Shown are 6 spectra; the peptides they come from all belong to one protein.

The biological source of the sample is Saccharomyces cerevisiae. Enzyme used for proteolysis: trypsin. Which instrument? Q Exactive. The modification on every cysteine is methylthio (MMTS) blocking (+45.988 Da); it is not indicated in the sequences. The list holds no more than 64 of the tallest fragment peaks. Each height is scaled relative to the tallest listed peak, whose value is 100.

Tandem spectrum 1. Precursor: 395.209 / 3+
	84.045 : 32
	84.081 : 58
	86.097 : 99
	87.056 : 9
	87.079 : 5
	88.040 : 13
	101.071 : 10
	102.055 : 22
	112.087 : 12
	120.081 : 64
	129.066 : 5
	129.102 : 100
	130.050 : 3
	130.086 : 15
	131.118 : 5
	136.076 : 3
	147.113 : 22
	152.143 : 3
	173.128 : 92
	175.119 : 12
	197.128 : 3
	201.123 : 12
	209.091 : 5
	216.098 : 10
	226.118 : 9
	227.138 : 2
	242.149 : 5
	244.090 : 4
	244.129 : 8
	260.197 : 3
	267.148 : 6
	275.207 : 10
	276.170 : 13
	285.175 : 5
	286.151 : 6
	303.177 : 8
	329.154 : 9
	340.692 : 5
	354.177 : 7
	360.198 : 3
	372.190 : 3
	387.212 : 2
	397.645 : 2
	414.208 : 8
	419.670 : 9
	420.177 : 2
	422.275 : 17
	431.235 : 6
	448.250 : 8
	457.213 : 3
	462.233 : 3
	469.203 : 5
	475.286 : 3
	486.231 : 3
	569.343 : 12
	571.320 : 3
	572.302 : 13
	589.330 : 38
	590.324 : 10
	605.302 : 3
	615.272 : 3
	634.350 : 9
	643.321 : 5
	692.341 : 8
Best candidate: DKQNEFFKK
Match confidence: near certain
Not ruled out: nothing close
Assignments:
- immonium E-H2O, 84.045
- immonium K-NH3, 84.081
- immonium N, 87.056
- a1, 88.040
- immonium Q, 101.071
- immonium E, 102.055
- immonium F, 120.081
- y1-H2O, 129.102
- y1-NH3, 130.086
- y1, 147.113
- b2-H2O, 226.118
- b2, 244.129
- y2, 275.207
- y4^2, 285.175
- y5-H2O^2, 340.692
- b3-H2O, 354.177
- b3, 372.190
- y3, 422.275
- y7-NH3^2, 462.233
- b4-NH3, 469.203
- b4, 486.231
- y4, 569.343
- b5, 615.272

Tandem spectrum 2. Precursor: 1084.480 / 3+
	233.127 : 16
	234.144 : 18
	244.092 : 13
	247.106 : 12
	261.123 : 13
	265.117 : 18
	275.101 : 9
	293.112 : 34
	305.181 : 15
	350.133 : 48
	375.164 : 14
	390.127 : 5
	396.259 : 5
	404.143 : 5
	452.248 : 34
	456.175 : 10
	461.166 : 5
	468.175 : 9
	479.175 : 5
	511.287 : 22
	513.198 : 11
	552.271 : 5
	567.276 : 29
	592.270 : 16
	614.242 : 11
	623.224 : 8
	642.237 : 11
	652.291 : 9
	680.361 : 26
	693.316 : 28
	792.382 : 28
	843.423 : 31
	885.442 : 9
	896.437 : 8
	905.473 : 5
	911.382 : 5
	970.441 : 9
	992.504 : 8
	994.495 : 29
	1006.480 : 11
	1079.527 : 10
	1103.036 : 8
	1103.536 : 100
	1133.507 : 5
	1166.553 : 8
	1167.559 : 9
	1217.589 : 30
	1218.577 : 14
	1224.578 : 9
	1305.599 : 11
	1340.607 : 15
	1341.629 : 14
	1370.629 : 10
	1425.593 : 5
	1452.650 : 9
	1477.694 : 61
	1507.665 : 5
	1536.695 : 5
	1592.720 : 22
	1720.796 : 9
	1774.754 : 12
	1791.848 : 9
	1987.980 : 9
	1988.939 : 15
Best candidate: GYEYEYDQTDPVAKDPYNPYYLDFASK
Match confidence: near certain
Not ruled out: nothing close
Assignments:
- int. PY-CO, 233.127
- y2, 234.144
- int. DQ, 244.092
- int. PY, 261.123
- int. YE-CO, 265.117
- int. YE-H2O, 275.101
- int. YE, 293.112
- y3, 305.181
- b3, 350.133
- int. PYN, 375.164
- int. PVAK, 396.259
- y4, 452.248
- int. YEY, 456.175
- int. PVAKD, 511.287
- b4, 513.198
- y9^2, 552.271
- y5, 567.276
- a5, 614.242
- b5, 642.237
- int. PYYLD, 652.291
- y6, 680.361
- y7, 843.423
- y15^2, 896.437
- y17^2, 994.495
- y8, 1006.480
- y9, 1103.536
- y20^2, 1166.553
- y10, 1217.589
- y22^2, 1305.599
- y12, 1477.694
- y25-NH3^2, 1507.665
- y13, 1592.720
- y14, 1720.796
- b15, 1774.754
- y15, 1791.848
- y17, 1987.980

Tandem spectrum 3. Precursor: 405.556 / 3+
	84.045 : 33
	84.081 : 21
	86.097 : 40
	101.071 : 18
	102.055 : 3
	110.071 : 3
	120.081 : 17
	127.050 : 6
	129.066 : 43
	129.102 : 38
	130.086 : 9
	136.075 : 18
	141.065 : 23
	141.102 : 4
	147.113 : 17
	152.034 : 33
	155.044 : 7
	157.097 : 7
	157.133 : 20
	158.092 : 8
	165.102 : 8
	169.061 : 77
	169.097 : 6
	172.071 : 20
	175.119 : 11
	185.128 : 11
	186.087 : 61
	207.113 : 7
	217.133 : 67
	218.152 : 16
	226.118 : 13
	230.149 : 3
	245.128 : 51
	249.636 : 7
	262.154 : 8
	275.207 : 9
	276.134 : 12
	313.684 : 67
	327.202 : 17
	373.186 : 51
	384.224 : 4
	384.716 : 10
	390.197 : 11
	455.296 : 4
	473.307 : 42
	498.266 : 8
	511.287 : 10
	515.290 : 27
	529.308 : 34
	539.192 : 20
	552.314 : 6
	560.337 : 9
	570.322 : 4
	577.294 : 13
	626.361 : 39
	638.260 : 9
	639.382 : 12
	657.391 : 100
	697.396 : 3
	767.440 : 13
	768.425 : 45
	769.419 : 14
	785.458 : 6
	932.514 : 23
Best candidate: GQPFQPSPTKK
Match confidence: near certain
Not ruled out: nothing close
Assignments:
- immonium Q-NH3, 84.045
- immonium K-NH3, 84.081
- immonium Q, 101.071
- immonium F, 120.081
- y1-H2O, 129.102
- y1-NH3, 130.086
- y1, 147.113
- a2, 158.092
- b2-NH3, 169.061
- b2, 186.087
- y2, 275.207
- int. PTK, 327.202
- int. QPF, 373.186
- y7-H2O^2, 384.224
- y7-NH3^2, 384.716
- y4-H2O, 455.296
- y4, 473.307
- int. PSPTK, 511.287
- y9^2, 515.290
- y5, 560.337
- y6-H2O, 639.382
- y6, 657.391
- y7-H2O, 767.440
- y7-NH3, 768.425
- y7, 785.458
- y8, 932.514

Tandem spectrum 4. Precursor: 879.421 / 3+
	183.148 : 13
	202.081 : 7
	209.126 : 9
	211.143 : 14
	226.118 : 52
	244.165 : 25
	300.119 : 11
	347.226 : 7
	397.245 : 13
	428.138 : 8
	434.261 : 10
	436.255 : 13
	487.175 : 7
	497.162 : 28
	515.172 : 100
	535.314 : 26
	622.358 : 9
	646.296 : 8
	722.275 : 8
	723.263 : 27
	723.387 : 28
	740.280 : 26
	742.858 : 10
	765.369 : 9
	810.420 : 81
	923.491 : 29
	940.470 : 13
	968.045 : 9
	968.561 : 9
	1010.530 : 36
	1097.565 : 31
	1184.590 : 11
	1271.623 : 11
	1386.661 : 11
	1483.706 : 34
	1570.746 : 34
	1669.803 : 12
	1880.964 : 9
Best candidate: QDSNSPQPIVSPDSSSSLSSTTSSLK
Match confidence: near certain
Not ruled out: nothing close
Assignments:
- int. PI-CO, 183.148
- int. SN, 202.081
- int. PI, 211.143
- int. PQ, 226.118
- int. SPD, 300.119
- y3, 347.226
- int. PIVS, 397.245
- b4-NH3, 428.138
- y4, 434.261
- int. PQPI, 436.255
- b5-NH3, 515.172
- y5, 535.314
- y7, 723.387
- b7-NH3, 740.280
- y8, 810.420
- y9, 923.491
- y19^2, 940.470
- y10, 1010.530
- y11, 1097.565
- y12, 1184.590
- y13, 1271.623
- y14, 1386.661
- y15, 1483.706
- y16, 1570.746
- y17, 1669.803

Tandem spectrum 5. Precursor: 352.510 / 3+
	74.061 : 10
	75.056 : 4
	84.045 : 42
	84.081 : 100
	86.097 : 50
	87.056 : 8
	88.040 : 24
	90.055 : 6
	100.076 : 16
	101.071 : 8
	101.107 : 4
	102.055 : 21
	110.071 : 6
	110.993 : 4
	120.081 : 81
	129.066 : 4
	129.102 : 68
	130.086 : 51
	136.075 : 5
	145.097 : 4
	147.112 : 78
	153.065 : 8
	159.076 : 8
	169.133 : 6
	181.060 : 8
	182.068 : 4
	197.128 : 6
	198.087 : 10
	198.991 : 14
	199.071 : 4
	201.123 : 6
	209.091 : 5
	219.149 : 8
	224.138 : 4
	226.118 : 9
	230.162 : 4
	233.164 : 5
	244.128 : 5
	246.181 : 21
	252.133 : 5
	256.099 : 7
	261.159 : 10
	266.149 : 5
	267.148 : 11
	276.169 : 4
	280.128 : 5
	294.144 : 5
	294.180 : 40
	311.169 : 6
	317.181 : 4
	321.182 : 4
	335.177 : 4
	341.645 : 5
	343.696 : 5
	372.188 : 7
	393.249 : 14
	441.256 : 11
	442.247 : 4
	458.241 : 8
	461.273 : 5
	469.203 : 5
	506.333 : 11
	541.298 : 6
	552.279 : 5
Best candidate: DKQNEFFK
Match confidence: near certain
Not ruled out: nothing close
Assignments:
- y1^2, 74.061
- immonium E-H2O, 84.045
- immonium K-NH3, 84.081
- immonium N, 87.056
- a1, 88.040
- immonium Q, 101.071
- immonium K, 101.107
- immonium E, 102.055
- immonium F, 120.081
- y1-H2O, 129.102
- y1-NH3, 130.086
- y1, 147.112
- b2-H2O, 226.118
- b2, 244.128
- y2-H2O, 276.169
- y2, 294.180
- b3, 372.188
- y3, 441.256
- b4-NH3, 469.203
- y4-H2O, 552.279

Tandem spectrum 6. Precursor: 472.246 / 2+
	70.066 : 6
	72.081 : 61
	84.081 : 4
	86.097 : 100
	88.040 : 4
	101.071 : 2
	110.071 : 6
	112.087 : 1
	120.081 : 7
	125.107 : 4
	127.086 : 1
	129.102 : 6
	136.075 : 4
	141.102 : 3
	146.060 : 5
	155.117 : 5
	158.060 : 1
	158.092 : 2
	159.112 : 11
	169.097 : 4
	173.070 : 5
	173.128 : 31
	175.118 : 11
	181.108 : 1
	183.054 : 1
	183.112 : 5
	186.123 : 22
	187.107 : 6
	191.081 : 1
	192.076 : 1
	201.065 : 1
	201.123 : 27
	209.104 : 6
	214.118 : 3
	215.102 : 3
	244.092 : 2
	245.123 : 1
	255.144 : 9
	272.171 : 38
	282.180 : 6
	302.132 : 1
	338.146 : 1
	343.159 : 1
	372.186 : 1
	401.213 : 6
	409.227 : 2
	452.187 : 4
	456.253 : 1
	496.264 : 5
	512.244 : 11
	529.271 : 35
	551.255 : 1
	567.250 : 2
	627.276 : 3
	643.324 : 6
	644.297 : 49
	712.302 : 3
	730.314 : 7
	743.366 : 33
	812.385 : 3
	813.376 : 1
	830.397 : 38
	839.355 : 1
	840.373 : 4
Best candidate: LSVDQEPR
Match confidence: near certain
Not ruled out: nothing close
Assignments:
- immonium P, 70.066
- immonium V, 72.081
- immonium L/I, 86.097
- immonium D, 88.040
- immonium Q, 101.071
- immonium R-NH3, 112.087
- y1-NH3, 158.092
- int. SV-CO, 159.112
- int. SV-H2O, 169.097
- a2, 173.128
- y1, 175.118
- b2-H2O, 183.112
- int. SV, 187.107
- b2, 201.123
- int. VD, 215.102
- int. DQ, 244.092
- y2-NH3, 255.144
- y2, 272.171
- b3-H2O, 282.180
- int. SVD, 302.132
- int. VDQ, 343.159
- y6^2, 372.186
- y3, 401.213
- y4-NH3, 512.244
- y4, 529.271
- y5-NH3, 627.276
- y5, 644.297
- y6, 743.366
- y7-H2O, 812.385
- y7-NH3, 813.376
- y7, 830.397

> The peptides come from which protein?
Protein ECM21 (ECM21, P38167).

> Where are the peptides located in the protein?
GQPFQPSPTKK (27-37), LSVDQEPR (139-146), QDSNSPQPIVSPDSSSSLSSTTSSLK (488-513), GYEYEYDQTDPVAKDPYNPYYLDFASK (638-664), DKQNEFFK (1063-1070), DKQNEFFKK (1063-1071).

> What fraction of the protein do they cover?
The coverage comes to 81 of 1117 residues, or 7%.